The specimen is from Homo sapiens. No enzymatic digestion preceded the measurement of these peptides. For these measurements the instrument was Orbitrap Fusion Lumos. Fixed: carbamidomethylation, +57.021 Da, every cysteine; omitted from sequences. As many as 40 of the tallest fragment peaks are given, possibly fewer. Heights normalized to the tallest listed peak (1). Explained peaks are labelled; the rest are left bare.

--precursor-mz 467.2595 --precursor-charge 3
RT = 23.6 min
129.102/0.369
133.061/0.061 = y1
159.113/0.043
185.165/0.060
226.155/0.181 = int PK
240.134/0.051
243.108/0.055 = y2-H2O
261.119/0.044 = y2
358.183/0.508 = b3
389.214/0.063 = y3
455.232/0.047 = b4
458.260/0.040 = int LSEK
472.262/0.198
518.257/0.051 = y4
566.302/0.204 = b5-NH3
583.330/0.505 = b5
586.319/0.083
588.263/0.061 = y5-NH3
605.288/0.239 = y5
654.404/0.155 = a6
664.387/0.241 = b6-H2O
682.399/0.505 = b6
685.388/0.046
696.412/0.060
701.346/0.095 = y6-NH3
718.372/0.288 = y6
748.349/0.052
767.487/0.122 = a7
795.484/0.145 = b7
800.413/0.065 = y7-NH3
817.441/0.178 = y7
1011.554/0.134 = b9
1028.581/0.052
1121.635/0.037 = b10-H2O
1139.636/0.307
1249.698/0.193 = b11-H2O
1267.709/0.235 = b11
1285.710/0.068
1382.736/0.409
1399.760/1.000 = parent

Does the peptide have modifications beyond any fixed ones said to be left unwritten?
No, there is none to report.

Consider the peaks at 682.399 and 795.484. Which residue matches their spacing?
The gap equals 113.085 and corresponds to leucine or isoleucine (L/I), which has a residue mass of 113.084.

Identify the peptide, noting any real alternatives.
RSNPKVLSEKQN (prob. 99%)

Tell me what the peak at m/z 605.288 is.
m/z: 605.288 | Ion: y5 | Description: the last 5 residues (SEKQN), charge 1+